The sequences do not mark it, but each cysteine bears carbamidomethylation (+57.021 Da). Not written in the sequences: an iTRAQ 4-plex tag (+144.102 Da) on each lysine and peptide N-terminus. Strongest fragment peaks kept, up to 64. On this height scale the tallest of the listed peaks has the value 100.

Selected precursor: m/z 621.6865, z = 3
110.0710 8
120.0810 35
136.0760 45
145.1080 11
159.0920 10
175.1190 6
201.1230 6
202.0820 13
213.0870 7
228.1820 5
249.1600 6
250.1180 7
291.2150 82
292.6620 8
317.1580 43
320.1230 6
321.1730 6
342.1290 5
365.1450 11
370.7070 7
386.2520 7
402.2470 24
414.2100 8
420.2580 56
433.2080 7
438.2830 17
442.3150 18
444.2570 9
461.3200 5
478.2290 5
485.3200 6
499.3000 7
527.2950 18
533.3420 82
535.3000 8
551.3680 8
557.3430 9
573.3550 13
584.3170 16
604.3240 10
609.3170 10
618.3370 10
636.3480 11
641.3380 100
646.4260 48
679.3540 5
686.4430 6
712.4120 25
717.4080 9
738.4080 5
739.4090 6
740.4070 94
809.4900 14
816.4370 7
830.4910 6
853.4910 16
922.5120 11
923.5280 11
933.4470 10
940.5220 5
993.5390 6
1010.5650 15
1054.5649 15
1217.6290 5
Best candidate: GDPLGGVISNYLLEK
Probability: 99%
Runners-up: none
Theoretical neutral mass: 1862.0393 Da | Explained intensity: 72% | Bonds covered: 13 of 14 | Protein match: Unconventional myosin-Ib (Myo1b, P46735) | Position in protein: 178-192 | Protein's organism: Mus musculus
Annotation: 641.3380 = b6, 740.4070 = b7, 533.3420 = y3, 291.2150 = y1, 420.2580 = y2, 646.4260 = y4, 136.0760 = immonium Y, 317.1580 = b2, 712.4120 = a7, 402.2470 = y2-H2O, 527.2950 = b4, 853.4910 = b8, 584.3170 = b5, 1054.5649 = b10, 1010.5650 = y7, 809.4900 = y5, 202.0820 = internal-SN, 145.1080 = intact tag, 365.1450 = internal-SNY, 923.5280 = y6, 922.5120 = b9-H2O, 414.2100 = b3, 213.0870 = internal-DP, 499.3000 = a4, 201.1230 = internal-IS, 993.5390 = y7-NH3, 940.5220 = b9, 1217.6290 = b11, 478.2290 = internal-ISNY

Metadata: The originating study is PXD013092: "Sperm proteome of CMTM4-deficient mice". The sample was obtained from Mus musculus. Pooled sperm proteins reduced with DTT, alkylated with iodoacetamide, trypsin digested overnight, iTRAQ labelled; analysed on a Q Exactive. Experimental condition: material: sperm; itraq mix: Cmtm4 knockout and wild type. Proteolysis was carried out with trypsin. Instrument for these spectra: Q Exactive.